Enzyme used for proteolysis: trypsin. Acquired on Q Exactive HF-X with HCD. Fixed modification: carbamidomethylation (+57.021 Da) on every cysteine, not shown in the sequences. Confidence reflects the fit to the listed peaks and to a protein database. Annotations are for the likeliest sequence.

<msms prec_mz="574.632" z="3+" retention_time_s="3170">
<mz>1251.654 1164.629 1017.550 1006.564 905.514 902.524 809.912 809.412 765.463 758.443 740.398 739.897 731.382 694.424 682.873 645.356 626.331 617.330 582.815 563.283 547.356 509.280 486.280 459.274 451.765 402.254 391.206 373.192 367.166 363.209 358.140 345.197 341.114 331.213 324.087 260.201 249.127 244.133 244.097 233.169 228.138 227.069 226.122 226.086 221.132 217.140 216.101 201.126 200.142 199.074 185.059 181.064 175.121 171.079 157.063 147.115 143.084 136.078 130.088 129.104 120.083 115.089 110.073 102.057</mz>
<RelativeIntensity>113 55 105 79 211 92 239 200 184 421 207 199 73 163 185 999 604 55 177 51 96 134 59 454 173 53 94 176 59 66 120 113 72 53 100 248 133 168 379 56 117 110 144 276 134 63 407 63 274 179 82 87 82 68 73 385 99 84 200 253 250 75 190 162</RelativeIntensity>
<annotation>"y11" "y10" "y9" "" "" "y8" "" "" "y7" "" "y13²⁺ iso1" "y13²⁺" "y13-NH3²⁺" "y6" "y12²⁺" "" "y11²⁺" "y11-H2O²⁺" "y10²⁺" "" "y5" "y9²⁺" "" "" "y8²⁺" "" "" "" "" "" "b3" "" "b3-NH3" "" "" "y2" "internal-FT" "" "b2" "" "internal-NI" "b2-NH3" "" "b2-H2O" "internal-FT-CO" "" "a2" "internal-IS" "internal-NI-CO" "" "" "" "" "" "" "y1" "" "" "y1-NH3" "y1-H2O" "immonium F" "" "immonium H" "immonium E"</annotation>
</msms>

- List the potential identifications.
  1. NENISFDHAFTSVLK, 0.99
Apparently also in the isolation window: AATFIWGAGVR, 2+, precursor 574.82. Ions: b2 143.084, y1 175.121, b3 244.133, y3 331.213, b4 391.206, y4 402.254, y5 459.274, y6 645.356, y7 758.443, y8 905.514, y9 1006.564